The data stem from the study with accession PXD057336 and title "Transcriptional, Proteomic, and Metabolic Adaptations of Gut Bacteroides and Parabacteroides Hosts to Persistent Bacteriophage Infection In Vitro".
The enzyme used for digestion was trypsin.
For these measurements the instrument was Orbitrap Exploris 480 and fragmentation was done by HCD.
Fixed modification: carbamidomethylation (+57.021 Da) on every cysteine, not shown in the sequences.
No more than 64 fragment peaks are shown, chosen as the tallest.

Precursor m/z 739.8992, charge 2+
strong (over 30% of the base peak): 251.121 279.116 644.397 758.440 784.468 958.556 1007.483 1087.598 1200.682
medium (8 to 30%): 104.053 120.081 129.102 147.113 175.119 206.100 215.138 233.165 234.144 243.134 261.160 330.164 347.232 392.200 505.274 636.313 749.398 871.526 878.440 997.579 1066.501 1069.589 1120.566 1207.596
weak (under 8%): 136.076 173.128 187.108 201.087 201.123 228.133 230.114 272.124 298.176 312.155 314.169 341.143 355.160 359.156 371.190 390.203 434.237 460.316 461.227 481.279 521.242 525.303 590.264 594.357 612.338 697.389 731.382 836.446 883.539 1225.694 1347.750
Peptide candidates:
#1 MFLESINPSLISK, 99%
Modified residues: none
Elemental formula: C67H111N15O20S
Theoretical neutral mass: 1477.7851 Da
Error: -0.8 ppm
Matched intensity: 71%
Backbone bonds with an ion: 11 of 12
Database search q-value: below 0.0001
Stretches of unproven order: P8-S9
Ion assignments: 251.121 = a2; 279.116 = b2; 958.556 = y9; 1087.598 = y10; 644.397 = y6; 1200.682 = y11; 758.440 = y7; 392.200 = b3; 871.526 = y8; 243.134 = internal LE; 234.144 = y2; 104.053 = M immonium; 120.081 = F immonium; 129.102 = y1-H2O; 347.232 = y3; 261.160 = internal FL; 215.138 = internal LE-CO; 233.165 = internal FL-CO; 1069.589 = y10-H2O; 147.113 = y1; 330.164 = internal LES; 390.203 = internal FLE; 521.242 = b4; 312.155 = internal LES-H2O; 201.123 = internal SI; 1347.750 = y12; 173.128 = internal SI-CO; 228.133 = internal IN; 590.264 = b5-H2O; 731.382 = precursor-NH3(2+); 460.316 = y4; 298.176 = internal PSL
Likely interfering peptide: GDVSLEELMASATR, charge 2, m/z 739.87; its peaks: 175.119 = y1; 272.124 = b3; 359.156 = b4; 434.237 = y4; 505.274 = y5; 636.313 = y6; 749.398 = y7; 878.440 = y8; 1007.483 = y9; 1120.566 = y10; 1207.596 = y11